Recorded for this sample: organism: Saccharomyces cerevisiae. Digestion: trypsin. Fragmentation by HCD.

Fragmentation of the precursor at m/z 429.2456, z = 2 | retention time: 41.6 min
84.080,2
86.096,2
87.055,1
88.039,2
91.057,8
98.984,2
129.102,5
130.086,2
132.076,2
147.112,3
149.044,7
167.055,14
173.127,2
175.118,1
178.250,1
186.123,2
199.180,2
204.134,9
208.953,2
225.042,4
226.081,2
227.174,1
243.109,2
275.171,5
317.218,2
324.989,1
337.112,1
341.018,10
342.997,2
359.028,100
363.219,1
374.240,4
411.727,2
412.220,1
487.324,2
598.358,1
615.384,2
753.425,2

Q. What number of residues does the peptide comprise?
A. A total of 8 residues.

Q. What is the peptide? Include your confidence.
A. NQQIVAGK
Posterior probability: 0.99

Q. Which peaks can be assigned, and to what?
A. imm K-NH3 (84.080), imm L/I (86.096), a1 (87.055), y1-H2O (129.102), y1-NH3 (130.086), y1 (147.112), y2-H2O (186.123), y2 (204.134), b2-NH3 (226.081), b2 (243.109), y3 (275.171), y4 (374.240), y5 (487.324), y6-NH3 (598.358), y6 (615.384)

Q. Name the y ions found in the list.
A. y1, y2, y3, y4, y5 and y6.

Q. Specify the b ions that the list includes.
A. b2.

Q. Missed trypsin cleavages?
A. Zero.